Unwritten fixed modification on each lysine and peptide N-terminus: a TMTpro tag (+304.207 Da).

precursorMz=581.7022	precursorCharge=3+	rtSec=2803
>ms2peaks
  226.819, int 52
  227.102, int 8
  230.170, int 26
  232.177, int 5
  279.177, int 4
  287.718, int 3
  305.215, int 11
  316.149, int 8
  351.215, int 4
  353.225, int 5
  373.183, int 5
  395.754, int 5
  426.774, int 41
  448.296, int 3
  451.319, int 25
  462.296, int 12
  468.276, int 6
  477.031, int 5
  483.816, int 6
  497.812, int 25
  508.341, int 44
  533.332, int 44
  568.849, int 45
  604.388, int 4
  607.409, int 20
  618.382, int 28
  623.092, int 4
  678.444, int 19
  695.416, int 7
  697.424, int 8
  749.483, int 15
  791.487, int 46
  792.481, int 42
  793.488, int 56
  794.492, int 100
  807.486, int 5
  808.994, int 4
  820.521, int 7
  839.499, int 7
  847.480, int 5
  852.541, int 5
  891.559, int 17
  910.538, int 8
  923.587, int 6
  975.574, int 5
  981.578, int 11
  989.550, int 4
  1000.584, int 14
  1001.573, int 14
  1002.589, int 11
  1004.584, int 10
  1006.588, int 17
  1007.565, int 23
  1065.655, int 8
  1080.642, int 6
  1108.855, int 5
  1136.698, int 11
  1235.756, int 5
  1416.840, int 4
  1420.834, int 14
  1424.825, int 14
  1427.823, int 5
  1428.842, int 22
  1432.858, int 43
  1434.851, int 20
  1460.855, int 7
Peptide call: KDAAAAVGK (confident)
Formula: C59[13C]21H138N14[15N]6O21
Monoisotopic mass: 1742.0872 Da
Mass error: -1.4 ppm
Share of listed intensity explained: 38%
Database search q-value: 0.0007
Termini: one end was not made by the enzyme
Order not shown by the fragments: none
Peak labels: tag ion at 305.215 | b2^2 at 426.774 | y1 at 451.319 | b3^2 at 462.296 | b4^2 at 497.812 | y2 at 508.341 | b5^2 at 533.332 | b6^2 at 568.849 | y3 at 607.409 | b7^2 at 618.382 | y4 at 678.444 | y5 at 749.483 | y6 at 820.521 | b2 at 852.541 | y7 at 891.559 | b3 at 923.587 | y8-NH3 at 989.550 | y8 at 1006.588 | b5 at 1065.655 | b6 at 1136.698 | b7 at 1235.756

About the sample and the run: Proteins were cut into peptides with trypsin. Which instrument? Orbitrap Fusion Lumos.